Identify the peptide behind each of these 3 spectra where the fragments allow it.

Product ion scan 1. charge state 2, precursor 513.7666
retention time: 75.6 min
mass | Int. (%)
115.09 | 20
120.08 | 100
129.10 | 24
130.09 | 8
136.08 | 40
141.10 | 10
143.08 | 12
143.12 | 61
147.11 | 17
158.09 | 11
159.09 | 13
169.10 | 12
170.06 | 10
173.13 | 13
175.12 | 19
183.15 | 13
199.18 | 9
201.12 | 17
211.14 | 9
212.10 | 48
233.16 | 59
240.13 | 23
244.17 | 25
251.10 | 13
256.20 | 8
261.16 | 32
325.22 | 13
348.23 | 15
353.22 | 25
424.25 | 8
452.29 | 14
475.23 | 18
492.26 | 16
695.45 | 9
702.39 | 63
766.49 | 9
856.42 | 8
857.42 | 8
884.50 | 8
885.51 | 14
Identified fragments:
* 120.08 = immonium F
* 129.10 = y1-H2O
* 130.09 = y1-NH3
* 143.12 = a1
* 147.11 = y1
* 856.42 = y8
* 857.42 = y8 M+1
What it could be: {"(+57.02)-IGFGSFVDK": "30%", "IGFGSFVD(+57.02)K": "5%", "none of these": "65%"}

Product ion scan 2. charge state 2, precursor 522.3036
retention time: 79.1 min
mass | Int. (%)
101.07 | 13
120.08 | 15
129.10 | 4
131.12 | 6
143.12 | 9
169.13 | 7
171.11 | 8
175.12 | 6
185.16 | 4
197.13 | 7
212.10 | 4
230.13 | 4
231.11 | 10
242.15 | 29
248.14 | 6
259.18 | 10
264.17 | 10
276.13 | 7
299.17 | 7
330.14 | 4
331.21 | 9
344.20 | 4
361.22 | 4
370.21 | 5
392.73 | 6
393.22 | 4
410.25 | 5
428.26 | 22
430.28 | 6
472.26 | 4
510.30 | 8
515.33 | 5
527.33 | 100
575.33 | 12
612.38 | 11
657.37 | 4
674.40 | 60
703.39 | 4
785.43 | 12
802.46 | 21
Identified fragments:
* 101.07 = a2
* 120.08 = immonium F
* 143.12 = int GL-CO
* 169.13 = int PV-CO
* 171.11 = int GL
* 197.13 = int PV
* 242.15 = b3
* 248.14 = int QF-CO
* 264.17 = y5(2+)
* 276.13 = int QF
* 299.17 = int GLQ
* 331.21 = y3
* 344.20 = int FPV
* 370.21 = b4
* 410.25 = int PVGR
* 430.28 = y4
* 472.26 = int QFPV
* 510.30 = y5-NH3
* 527.33 = y5
* 657.37 = y6-NH3
* 674.40 = y6
* 785.43 = y7-NH3
* 802.46 = y7
What it could be: {"AGLQFPVGRV": "99%"}

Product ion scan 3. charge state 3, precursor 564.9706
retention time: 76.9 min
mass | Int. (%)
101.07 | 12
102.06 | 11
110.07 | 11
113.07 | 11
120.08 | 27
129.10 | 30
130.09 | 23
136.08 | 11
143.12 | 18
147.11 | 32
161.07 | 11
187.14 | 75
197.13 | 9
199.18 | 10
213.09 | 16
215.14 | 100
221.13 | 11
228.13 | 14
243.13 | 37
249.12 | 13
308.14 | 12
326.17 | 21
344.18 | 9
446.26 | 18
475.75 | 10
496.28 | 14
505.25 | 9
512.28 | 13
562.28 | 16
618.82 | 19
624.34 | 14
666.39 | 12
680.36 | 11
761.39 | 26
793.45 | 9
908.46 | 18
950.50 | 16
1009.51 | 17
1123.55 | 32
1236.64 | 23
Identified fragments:
* 101.07 = immonium Q
* 102.06 = immonium E
* 110.07 = immonium H
* 120.08 = immonium F
* 129.10 = y1-H2O
* 130.09 = y1-NH3
* 136.08 = immonium Y
* 147.11 = y1
* 215.14 = a2
* 221.13 = int TF-CO
* 228.13 = int IN
* 243.13 = b2
* 249.12 = int TF
* 326.17 = b3-H2O
* 344.18 = b3
* 496.28 = y4
* 562.28 = y9(2+)
* 618.82 = y10(2+)
* 624.34 = y5
* 761.39 = y6
* 908.46 = y7
* 1009.51 = y8
* 1123.55 = y9
* 1236.64 = y10
What it could be: {"IETIINTFHQYSVK": "99%"}

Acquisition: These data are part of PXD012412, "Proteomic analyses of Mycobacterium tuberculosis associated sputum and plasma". Species in the dataset: Mycobacterium tuberculosis and Homo sapiens. Proteomic survey of sputum and blood plasma from people with active tuberculosis, latent tuberculosis and healthy individuals, aiming to find biomarkers that distinguish infection outcomes. The digestion used trypsin. How were the spectra acquired? On Q Exactive, using HCD.